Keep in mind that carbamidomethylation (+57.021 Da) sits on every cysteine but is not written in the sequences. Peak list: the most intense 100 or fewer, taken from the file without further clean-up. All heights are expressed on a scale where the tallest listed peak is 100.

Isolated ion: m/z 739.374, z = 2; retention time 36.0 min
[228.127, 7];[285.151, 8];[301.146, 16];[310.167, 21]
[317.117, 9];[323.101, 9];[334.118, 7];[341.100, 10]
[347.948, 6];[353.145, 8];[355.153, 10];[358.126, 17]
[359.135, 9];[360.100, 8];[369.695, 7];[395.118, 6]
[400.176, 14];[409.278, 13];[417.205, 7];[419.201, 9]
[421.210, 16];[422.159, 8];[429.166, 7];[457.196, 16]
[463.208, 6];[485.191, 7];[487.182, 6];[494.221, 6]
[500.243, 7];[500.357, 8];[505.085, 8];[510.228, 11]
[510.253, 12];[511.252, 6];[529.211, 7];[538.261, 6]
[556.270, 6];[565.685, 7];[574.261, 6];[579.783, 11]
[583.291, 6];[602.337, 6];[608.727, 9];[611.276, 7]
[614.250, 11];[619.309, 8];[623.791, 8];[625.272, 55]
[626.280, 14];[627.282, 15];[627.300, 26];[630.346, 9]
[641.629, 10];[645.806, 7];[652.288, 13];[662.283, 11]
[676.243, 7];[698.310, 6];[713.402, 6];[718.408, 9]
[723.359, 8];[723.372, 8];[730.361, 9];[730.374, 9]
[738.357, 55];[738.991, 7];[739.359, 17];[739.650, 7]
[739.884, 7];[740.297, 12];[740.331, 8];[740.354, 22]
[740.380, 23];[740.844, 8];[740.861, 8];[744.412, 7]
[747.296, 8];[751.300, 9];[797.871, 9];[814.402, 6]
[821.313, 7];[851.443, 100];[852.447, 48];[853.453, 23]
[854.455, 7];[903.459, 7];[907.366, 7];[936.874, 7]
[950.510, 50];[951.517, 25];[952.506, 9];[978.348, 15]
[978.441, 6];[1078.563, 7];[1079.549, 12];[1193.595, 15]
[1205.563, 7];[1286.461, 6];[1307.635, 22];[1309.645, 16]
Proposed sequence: AVNDQVLLDAEYK
Estimated probability: 0.99
Runners-up: none
Molecular formula: C65H104N16O23 | Theoretical neutral mass: 1476.7460 Da | Matched intensity: 41% | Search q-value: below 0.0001 | Observed mass: 1476.733 Da
Annotated peaks:
  851.44 y(7)
  625.27 y(5)
  950.51 y(8)
  852.45 y(7) 13C
  627.30 b(6)
  951.52 y(8) 13C
  853.45 y(7) 13C2
  1307.64 y(11)
  310.17 y(2)
  457.20 internal-VNDQ
  421.21 y(3)-18
  1193.60 y(10)
  626.28 y(5) 13C
  400.18 b(4)
  510.25 y(4)
  510.23 b(5)-18
  730.37 precursor-18(2+)
  285.15 b(3)
  723.37 b(7)-17
  645.81 y(11)-17(2+)
  854.46 y(7) 13C3
  1078.56 y(9)

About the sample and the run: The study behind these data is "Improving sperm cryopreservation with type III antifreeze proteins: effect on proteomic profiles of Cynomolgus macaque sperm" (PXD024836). Experimental condition: organism: Macaca fascicularis; material: sperm. The sample was digested using trypsin. Measurements were performed with timsTOF Pro as the instrument.